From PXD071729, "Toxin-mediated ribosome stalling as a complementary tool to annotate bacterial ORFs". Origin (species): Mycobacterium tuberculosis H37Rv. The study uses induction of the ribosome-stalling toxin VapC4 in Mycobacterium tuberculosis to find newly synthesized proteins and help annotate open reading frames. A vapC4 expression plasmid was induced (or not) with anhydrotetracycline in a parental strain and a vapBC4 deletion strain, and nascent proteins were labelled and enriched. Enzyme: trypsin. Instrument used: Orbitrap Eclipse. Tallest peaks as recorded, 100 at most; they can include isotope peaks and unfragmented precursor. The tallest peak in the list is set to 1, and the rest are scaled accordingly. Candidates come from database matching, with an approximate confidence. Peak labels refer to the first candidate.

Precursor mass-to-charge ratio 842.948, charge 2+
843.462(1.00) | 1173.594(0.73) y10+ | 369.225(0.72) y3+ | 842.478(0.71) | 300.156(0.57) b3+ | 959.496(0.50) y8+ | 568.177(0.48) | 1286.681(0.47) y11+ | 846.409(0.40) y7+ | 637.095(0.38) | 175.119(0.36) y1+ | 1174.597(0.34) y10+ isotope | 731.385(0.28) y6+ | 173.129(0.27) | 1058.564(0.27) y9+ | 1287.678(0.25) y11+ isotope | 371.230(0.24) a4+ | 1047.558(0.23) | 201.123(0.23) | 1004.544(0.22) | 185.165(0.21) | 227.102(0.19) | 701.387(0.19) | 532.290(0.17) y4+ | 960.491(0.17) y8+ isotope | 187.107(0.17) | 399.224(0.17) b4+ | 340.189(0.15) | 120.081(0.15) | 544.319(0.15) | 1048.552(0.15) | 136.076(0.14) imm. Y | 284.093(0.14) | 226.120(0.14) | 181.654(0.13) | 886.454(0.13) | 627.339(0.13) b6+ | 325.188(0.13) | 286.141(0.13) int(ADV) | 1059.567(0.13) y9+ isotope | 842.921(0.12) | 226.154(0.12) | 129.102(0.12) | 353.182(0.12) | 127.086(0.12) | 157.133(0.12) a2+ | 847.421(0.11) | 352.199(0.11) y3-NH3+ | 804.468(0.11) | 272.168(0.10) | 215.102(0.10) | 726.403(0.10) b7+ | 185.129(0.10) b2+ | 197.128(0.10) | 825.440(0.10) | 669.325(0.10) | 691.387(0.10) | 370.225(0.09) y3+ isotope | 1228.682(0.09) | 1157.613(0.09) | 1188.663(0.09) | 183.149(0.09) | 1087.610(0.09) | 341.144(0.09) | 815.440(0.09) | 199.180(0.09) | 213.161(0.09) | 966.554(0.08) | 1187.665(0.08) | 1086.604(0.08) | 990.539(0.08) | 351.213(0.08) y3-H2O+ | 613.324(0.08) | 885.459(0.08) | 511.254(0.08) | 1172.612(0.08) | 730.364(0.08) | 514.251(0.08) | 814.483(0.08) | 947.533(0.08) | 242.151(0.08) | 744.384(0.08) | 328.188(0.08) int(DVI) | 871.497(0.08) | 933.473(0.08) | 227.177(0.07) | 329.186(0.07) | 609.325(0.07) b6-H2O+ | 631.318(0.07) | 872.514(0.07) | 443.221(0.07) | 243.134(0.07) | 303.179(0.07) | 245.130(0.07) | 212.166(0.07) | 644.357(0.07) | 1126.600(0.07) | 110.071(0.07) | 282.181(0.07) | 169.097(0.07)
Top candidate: LADVIDVLDQAYPPR (confidence 0.99)
Calculated mass: 1683.8832 Da
Matched intensity: 41%
Cleavages seen: 11 of 14
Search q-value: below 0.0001
Protein match: GTP cyclohydrolase 1 type 2 homolog (Rv2230c, P9WFM1)
Position in protein: 5-19
Precursor neutral mass: 1683.881 Da
Residues the ladder does not order: L1-A2, Q10-A11